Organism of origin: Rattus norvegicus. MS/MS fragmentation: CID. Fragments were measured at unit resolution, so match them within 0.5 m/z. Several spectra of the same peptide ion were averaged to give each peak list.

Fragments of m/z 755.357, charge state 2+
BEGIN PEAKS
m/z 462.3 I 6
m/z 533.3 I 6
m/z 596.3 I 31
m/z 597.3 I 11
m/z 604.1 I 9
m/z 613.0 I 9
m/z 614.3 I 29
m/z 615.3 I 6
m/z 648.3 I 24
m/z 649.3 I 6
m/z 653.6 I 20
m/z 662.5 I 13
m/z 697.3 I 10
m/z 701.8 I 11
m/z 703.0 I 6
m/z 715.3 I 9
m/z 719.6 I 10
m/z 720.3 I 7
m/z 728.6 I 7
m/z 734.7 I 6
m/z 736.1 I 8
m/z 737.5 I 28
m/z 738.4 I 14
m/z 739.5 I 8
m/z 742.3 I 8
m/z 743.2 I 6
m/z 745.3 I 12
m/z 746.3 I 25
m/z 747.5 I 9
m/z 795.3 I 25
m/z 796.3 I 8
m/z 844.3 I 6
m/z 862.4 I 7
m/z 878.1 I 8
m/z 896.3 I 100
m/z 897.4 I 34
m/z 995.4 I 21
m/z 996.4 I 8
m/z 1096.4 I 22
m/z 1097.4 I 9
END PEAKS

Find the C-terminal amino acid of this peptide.
Lysine, K.

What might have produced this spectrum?
GEVQTVTFDADEAK - confident, 99%

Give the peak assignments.
* 462.3 = y4
* 533.3 = y5
* 648.3 = y6
* 795.3 = y7
* 896.3 = y8
* 995.4 = y9
* 1096.4 = y10
* 613.0 = y11++
* 662.5 = y12++
* 614.3 = b6
* 715.3 = b7
* 862.4 = b8
* 596.3 = b6-H2O
* 697.3 = b7-H2O
* 844.3 = b8-H2O
* 746.3 = precursor-H2O++
* 615.3 = b6 isotope
* 649.3 = y6 isotope
* 796.3 = y7 isotope
* 897.4 = y8 isotope
* 996.4 = y9 isotope
* 1097.4 = y10 isotope

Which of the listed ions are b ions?
b6, b7 and b8.

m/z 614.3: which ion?
The m/z 614.3 peak is b6, meaning the first 6 residues (GEVQTV), charge 1+.